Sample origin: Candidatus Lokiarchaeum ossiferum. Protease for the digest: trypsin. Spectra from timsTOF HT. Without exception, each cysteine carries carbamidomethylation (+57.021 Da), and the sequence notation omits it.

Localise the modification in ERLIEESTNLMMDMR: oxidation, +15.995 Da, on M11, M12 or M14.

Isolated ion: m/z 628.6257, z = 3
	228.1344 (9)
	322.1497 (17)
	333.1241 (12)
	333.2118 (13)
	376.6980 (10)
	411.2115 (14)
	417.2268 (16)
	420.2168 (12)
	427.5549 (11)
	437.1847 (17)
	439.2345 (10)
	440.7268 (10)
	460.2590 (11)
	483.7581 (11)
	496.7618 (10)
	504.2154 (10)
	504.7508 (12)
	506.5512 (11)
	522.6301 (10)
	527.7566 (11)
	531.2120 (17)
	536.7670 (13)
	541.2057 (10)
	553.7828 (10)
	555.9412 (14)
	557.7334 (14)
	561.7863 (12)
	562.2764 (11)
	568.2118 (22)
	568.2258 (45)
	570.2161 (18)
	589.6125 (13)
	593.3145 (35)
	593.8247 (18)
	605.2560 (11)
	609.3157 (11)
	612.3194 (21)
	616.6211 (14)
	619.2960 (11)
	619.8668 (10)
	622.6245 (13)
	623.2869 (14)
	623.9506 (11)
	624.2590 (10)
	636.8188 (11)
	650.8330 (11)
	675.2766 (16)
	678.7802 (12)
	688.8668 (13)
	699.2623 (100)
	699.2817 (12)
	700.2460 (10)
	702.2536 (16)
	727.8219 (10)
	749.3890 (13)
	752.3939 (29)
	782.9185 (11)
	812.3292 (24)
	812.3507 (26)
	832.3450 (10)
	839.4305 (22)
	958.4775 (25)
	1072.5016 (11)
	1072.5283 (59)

ion(s): y_2 at 322.1497 and y_3 at 437.1847 | fits: M14 | does not fit: M12. y_2 at 322.1497, y_3 at 437.1847 and y_4 at 568.2258 can be matched with the modification on M14, but not with it on M11. The site is M14, and the peptide is written ERLIEESTNLMMDM(ox)R.

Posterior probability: 98%
Marked peaks: 228.13 int. NL, 322.15 y_2, 376.70 b_6-H2O++, 420.22 b_7-H2O++, 437.18 y_3, 527.76 b_9-H2O++, 536.77 b_9++, 557.73 y_9++, 568.23 y_4, 593.31 b_10++, 622.62 parent-H2O+++, 699.26 y_5, 752.39 b_6-H2O, 812.35 y_6, 839.43 b_7-H2O, 958.48 b_8, 1072.53 b_9